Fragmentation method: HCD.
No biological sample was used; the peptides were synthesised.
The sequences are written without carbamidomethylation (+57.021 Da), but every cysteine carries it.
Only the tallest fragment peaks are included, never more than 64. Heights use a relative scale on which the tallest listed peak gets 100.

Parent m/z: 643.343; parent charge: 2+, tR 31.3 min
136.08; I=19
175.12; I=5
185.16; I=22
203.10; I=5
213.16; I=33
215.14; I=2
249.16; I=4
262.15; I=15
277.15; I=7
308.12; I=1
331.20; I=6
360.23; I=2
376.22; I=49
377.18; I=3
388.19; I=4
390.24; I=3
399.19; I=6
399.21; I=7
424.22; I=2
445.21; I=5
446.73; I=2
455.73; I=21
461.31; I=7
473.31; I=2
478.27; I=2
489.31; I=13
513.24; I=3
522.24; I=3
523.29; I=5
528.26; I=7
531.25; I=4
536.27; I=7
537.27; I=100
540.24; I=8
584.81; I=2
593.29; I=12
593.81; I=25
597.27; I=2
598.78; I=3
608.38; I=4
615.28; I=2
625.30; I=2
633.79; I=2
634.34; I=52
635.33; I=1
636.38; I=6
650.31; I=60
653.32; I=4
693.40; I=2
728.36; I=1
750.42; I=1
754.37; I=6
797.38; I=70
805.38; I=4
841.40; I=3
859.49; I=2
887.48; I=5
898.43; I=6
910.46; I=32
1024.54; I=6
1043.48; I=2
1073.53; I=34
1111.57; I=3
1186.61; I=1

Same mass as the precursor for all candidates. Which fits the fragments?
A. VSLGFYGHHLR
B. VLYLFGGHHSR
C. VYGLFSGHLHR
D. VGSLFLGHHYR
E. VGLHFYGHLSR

VLYLFGGHHSR, option B. The b and y ion matches total 4 for A, 23 for B, 4 for C, 4 for D and 6 for E.

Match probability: 0.99
Peak labels: y1 +R = 175.12 | y2 +S = 262.15 | y3 +H = 399.21 | y4 +H = 536.27 | y5 +G = 593.29 | y6 +G = 650.31 | y7 +F = 797.38 | y7^2+ = 399.19 | y8 +L = 910.46 | y8^2+ = 455.73 | y9 +Y = 1073.53 | y9^2+ = 537.27 | y10 +L = 1186.61 | y10^2+ = 593.81 | b2 +VL = 213.16 | b3 +Y = 376.22 | b4 +L = 489.31 | b5 +F = 636.38 | b6 +G = 693.40 | b7 +G = 750.42 | b8 +H = 887.48 | b9 +H = 1024.54 | b10 +S = 1111.57 | y8-H2O^2+ = 446.73 | y9-H2O^2+ = 528.26 | y10-H2O^2+ = 584.81 | a2 = 185.16 | a4 = 461.31 | a5 = 608.38 | a8 = 859.49 | prec-H2O^2+ = 634.34 | int(LY-CO) = 249.16 | int(LY) = 277.15 | int(LYL) = 390.24 | int(YLF) = 424.22 | immonium Y = 136.08